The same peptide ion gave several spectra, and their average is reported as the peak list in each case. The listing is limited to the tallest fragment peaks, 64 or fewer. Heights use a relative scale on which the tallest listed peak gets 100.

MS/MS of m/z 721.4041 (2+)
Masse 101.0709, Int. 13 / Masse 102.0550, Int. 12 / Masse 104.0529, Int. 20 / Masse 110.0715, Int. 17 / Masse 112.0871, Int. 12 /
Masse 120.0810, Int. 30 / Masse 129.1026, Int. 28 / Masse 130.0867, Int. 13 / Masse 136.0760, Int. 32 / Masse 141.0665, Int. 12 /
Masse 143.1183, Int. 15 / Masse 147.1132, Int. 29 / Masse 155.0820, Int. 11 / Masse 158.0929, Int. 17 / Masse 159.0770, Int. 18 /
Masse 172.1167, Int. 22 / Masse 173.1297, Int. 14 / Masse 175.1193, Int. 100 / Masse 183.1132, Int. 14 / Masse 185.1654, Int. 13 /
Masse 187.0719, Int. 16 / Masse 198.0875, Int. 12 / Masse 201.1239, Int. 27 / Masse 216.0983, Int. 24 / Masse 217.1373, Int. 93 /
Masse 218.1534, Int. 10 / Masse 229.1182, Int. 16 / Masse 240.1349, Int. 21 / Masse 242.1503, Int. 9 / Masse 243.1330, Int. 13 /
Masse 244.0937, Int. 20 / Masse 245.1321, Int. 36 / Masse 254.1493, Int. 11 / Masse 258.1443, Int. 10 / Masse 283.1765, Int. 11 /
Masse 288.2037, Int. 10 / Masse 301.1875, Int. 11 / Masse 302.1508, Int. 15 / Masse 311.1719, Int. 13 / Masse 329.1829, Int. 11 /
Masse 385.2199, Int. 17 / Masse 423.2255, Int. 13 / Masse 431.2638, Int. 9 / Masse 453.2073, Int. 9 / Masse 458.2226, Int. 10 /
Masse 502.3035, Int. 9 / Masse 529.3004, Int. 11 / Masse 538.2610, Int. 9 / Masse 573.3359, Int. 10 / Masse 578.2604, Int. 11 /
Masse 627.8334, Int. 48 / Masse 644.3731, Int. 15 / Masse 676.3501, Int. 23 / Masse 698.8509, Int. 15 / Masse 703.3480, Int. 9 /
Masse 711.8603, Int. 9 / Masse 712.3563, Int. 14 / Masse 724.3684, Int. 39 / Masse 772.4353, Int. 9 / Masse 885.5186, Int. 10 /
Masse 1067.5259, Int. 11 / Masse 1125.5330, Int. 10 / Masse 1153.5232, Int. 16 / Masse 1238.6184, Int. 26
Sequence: AGSLEVIQAAANVAK, probability 99%
Mods: none; Elemental formula: C62H108N18O21; Theoretical neutral mass: 1440.7936 Da; Explained intensity: 23%; Backbone bonds with an ion: 11 of 14; Protein match: NADH-quinone oxidoreductase subunit G (nuoG, P33602); Protein's organism: Escherichia coli; Order taken from the database: A1-S3, N12-V13
Annotated peaks: 147.1132 (y1) | 218.1534 (y2) | 431.2638 (y4) | 502.3035 (y5) | 573.3359 (y6) | 644.3731 (y7) | 772.4353 (y8) | 885.5186 (y9) | 216.0983 (b3) | 329.1829 (b4) | 458.2226 (b5) | 129.1026 (y1-H2O) | 130.0867 (y1-NH3) | 201.1239 (y2-NH3) | 198.0875 (b3-H2O) | 311.1719 (b4-H2O) | 101.0709 (a2) | 301.1875 (a4) | 102.0550 (imm. E)

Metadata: Organism(s): Escherichia coli. The data were collected using HCD fragmentation.